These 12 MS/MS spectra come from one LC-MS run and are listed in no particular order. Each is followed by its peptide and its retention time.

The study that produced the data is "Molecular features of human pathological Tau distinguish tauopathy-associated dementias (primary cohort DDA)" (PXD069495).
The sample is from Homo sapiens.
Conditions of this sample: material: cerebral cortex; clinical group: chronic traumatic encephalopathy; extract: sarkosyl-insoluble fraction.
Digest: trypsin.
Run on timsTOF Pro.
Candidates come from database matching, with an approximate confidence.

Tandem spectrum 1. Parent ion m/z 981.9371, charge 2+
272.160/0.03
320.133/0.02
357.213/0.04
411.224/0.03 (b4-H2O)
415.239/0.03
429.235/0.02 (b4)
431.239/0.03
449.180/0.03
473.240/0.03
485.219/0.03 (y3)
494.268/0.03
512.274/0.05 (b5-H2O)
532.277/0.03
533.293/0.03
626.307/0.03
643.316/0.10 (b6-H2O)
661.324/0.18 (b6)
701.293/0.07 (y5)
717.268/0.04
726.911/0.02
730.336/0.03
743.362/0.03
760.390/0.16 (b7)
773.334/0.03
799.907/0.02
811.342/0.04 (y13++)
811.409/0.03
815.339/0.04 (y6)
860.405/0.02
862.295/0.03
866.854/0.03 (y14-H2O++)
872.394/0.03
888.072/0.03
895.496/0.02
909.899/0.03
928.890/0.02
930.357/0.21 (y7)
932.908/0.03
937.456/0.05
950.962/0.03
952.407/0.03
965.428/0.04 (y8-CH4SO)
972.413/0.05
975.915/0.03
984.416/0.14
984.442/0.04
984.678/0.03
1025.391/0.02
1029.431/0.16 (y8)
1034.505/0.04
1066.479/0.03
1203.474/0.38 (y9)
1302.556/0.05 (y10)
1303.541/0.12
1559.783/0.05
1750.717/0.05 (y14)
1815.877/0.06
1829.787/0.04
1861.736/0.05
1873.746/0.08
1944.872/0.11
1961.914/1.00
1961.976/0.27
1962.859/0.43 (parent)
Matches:
1. VLESTMVC[+71.0371]VDNSEYM[+15.9949]R	very high
Recorded at 52.3 min

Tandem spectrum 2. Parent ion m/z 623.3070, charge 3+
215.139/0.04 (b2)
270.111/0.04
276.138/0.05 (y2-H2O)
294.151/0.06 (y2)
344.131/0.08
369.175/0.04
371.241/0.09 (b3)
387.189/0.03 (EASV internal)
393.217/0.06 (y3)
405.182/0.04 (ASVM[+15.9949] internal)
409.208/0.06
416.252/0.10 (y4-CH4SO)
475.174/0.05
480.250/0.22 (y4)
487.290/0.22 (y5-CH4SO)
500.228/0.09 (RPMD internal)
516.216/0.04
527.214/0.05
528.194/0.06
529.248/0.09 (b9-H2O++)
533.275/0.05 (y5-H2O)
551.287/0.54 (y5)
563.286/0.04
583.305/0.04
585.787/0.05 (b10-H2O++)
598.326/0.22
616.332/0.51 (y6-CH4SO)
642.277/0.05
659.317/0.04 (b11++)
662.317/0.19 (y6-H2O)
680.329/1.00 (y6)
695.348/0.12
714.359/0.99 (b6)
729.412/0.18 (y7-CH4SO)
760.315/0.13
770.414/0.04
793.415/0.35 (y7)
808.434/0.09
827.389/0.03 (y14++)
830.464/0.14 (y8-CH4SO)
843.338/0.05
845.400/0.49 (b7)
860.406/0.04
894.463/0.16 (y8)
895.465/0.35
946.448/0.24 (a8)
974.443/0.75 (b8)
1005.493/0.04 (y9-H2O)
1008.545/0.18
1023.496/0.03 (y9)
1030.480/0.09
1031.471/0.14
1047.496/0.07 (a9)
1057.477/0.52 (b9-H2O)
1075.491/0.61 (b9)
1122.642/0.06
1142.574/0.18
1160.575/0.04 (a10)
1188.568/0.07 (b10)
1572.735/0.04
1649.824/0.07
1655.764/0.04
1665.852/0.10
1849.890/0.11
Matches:
1. TIRPMDMETIEASVM[+15.9949]K	very high
Recorded at 60.9 min

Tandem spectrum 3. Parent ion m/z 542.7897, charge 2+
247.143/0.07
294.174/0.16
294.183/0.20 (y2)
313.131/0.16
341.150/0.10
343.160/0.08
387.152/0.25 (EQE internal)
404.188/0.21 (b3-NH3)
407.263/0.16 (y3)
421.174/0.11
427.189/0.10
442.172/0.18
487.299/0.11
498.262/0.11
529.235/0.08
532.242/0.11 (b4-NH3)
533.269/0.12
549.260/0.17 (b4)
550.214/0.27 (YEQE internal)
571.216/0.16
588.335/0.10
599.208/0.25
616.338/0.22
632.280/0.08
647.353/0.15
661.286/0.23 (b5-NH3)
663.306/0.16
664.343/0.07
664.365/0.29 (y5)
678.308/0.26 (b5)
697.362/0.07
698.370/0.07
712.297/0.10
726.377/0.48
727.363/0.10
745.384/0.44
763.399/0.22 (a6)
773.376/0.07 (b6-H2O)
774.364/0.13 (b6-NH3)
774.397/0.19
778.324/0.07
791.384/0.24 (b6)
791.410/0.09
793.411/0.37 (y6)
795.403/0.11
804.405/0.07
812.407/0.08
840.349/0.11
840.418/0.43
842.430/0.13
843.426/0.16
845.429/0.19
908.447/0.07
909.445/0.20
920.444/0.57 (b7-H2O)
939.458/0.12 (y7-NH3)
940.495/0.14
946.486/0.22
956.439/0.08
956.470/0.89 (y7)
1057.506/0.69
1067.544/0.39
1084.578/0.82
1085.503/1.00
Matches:
1. KYEQELFK	very high
Recorded at 25.1 min

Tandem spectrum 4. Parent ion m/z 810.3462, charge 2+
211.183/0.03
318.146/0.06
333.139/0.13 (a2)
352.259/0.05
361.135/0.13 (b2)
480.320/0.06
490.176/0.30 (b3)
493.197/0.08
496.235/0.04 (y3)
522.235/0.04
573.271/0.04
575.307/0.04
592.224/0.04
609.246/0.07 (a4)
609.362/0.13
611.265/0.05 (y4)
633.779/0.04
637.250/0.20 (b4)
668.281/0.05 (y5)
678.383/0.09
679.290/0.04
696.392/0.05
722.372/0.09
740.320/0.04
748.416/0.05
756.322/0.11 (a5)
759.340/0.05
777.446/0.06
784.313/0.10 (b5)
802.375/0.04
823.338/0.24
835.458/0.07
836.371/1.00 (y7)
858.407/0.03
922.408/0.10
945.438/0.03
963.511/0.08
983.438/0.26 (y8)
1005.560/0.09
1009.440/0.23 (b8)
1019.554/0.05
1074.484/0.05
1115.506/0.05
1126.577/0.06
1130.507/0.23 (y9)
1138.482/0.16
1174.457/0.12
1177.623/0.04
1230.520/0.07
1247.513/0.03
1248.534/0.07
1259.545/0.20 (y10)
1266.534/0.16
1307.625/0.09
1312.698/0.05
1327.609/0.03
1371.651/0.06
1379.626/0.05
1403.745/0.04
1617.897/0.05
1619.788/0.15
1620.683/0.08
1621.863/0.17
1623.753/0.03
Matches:
1. C[+71.0371]WEFFPAGDC[+71.0371]FR	very high
Recorded at 83.0 min

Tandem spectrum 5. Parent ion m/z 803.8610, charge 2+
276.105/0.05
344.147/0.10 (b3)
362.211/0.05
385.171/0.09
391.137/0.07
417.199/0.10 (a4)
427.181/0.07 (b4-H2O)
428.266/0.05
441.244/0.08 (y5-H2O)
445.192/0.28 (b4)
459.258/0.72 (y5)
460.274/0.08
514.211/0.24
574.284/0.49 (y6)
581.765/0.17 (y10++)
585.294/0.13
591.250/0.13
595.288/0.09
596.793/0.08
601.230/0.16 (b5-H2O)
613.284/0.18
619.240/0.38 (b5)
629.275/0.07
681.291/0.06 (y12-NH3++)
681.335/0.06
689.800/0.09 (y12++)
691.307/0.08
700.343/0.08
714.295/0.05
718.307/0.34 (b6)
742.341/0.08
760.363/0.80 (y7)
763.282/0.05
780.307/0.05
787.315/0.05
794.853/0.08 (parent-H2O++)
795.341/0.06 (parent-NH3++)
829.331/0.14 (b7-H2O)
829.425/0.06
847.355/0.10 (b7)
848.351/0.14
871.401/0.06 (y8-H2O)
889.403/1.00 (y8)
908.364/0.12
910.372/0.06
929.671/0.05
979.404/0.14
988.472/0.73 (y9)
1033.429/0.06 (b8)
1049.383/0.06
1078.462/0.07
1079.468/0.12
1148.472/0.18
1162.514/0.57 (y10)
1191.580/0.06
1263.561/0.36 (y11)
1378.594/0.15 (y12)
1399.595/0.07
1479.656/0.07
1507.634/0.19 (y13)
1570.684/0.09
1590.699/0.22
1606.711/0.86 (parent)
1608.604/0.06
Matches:
1. VEDTC[+71.0371]VEWDPTGGK	very high
Likely interfering peptide: AGC[+71.0371]QVVAPSDMMDGR [z=2] - b7 700.34, y8 908.36, y9 979.40, y10 1078.46
Recorded at 47.3 min

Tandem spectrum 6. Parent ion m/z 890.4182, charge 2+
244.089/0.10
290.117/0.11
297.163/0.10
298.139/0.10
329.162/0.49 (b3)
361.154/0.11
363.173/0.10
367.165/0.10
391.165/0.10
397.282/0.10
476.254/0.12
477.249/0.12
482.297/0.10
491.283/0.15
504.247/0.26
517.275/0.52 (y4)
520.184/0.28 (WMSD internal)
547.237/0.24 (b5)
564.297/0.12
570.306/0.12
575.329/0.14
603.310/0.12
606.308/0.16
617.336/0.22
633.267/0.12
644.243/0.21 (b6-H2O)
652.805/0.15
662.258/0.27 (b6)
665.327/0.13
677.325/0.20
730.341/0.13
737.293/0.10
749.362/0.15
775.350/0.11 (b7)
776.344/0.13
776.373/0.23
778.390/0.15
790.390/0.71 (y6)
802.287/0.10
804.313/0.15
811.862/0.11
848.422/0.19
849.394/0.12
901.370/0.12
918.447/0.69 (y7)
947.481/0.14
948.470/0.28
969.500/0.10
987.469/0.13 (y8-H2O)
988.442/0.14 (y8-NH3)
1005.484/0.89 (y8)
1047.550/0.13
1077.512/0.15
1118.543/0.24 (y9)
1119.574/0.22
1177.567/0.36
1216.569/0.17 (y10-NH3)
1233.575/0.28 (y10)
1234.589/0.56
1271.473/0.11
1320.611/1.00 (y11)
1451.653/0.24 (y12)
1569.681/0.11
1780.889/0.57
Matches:
1. AAWMSDISQC[+71.0371]VDNIR	very high
Recorded at 75.1 min

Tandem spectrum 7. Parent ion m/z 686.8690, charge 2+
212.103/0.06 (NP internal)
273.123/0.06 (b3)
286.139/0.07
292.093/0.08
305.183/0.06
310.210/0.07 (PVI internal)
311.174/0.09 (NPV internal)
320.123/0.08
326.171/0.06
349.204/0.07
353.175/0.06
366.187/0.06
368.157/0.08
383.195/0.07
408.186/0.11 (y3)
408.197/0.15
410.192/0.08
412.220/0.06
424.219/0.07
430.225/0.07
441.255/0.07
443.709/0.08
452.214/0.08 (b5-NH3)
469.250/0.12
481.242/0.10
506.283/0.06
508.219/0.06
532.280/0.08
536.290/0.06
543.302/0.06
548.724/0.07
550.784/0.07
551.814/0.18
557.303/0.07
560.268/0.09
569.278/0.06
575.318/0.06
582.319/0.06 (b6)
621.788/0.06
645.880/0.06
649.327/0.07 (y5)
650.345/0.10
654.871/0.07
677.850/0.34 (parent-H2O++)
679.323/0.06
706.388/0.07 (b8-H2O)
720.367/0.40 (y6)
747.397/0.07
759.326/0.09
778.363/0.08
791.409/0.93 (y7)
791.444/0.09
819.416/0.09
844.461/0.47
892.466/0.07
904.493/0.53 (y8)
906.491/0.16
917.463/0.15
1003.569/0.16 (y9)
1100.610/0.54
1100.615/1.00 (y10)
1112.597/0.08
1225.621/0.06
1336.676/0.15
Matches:
1. ASNPVIAAQLC[+71.0371]SK	very high
Recorded at 42.1 min

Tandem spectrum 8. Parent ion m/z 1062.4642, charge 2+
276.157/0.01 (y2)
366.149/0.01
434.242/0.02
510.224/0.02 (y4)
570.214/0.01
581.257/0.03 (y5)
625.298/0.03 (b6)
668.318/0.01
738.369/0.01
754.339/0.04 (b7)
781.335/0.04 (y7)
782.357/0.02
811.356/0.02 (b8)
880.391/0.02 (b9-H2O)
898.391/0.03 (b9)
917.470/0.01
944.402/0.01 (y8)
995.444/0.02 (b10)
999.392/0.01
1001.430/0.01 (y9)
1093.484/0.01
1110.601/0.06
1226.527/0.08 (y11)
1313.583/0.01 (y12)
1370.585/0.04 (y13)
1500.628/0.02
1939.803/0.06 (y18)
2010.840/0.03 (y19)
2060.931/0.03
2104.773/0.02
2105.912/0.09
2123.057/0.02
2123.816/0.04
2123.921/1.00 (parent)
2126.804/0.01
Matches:
1. LAYGGYEGSPQGYAEASM[+15.9949]EK	very high
Recorded at 46.2 min

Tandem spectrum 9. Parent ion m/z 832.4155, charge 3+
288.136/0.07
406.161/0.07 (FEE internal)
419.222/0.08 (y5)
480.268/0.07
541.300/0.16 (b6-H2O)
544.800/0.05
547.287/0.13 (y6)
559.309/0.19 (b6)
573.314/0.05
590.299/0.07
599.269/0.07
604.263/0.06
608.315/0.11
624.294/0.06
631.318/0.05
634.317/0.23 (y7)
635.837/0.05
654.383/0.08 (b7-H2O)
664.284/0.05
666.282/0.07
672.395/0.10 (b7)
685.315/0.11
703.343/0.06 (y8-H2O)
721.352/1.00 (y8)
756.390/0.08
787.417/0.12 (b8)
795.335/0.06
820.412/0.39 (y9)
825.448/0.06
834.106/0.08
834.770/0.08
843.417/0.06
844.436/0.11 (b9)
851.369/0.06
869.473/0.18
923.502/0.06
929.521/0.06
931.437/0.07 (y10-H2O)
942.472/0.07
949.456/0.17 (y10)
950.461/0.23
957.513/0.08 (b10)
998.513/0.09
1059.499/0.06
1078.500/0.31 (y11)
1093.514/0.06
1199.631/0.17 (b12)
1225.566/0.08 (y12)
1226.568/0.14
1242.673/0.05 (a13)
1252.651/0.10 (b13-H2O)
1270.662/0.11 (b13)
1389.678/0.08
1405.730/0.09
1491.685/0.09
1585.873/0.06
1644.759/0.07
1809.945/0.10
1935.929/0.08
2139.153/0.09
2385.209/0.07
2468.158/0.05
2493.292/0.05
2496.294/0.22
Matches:
1. SAVTSLLDGLNQAFEEVSSQSGGAK	very high
Recorded at 101.3 min

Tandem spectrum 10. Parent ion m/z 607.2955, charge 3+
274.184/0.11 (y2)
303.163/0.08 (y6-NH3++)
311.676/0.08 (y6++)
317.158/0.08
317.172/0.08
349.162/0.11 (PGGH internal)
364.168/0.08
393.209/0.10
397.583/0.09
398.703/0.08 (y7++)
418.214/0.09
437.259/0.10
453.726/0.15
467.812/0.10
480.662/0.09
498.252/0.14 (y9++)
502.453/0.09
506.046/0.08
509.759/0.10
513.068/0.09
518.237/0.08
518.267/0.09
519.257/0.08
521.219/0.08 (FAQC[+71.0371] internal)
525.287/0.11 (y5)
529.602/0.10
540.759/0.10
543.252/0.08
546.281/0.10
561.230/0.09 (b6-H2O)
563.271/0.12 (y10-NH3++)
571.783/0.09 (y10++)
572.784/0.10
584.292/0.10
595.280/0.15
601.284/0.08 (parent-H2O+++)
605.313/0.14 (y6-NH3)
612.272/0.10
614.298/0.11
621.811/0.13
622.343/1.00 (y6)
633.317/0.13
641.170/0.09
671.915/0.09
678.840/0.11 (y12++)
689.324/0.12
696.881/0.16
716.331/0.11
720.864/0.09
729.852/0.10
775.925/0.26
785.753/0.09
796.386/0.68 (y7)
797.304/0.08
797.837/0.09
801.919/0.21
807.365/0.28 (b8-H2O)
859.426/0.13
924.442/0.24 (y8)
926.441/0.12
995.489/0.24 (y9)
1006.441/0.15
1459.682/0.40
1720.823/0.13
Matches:
1. GGTFTDVFAQC[+71.0371]PGGHVR	very high
Recorded at 52.8 min

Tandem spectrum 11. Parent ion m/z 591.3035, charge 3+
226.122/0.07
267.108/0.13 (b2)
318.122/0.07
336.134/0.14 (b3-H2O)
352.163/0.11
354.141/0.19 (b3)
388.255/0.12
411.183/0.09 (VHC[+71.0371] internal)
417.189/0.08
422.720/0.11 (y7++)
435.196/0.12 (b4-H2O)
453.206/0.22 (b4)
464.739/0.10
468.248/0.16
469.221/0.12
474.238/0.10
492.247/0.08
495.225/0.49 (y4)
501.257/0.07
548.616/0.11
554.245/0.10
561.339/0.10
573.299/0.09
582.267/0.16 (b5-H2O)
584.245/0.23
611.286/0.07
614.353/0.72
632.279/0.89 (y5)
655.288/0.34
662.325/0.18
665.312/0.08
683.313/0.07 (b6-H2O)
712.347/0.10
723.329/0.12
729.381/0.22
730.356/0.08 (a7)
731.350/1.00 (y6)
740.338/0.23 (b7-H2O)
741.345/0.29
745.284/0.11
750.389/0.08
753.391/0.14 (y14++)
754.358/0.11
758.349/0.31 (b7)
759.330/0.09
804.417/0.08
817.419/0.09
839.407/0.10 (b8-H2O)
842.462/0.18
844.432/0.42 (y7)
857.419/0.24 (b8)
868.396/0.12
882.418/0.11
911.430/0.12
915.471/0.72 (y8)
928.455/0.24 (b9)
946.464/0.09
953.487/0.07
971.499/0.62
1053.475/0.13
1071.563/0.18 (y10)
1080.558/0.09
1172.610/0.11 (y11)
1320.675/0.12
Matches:
1. EHSVFTGVAIVHC[+71.0371]SSK	very high
Recorded at 39.5 min

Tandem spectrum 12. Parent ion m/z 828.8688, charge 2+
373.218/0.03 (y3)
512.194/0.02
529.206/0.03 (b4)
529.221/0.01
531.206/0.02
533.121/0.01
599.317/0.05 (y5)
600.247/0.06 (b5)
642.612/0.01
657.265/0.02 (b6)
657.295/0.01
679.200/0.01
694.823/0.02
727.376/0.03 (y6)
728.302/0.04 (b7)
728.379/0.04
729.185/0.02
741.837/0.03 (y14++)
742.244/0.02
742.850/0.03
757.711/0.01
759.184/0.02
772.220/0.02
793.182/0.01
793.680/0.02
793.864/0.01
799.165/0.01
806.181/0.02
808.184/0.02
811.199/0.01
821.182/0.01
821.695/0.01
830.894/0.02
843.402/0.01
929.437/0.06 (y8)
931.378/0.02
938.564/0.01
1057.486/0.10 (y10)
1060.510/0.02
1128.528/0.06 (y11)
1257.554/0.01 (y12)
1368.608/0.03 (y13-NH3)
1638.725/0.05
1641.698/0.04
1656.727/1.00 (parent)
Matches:
1. C[+71.0371]PQEAGASDQPEPTR	very high
Recorded at 18.2 min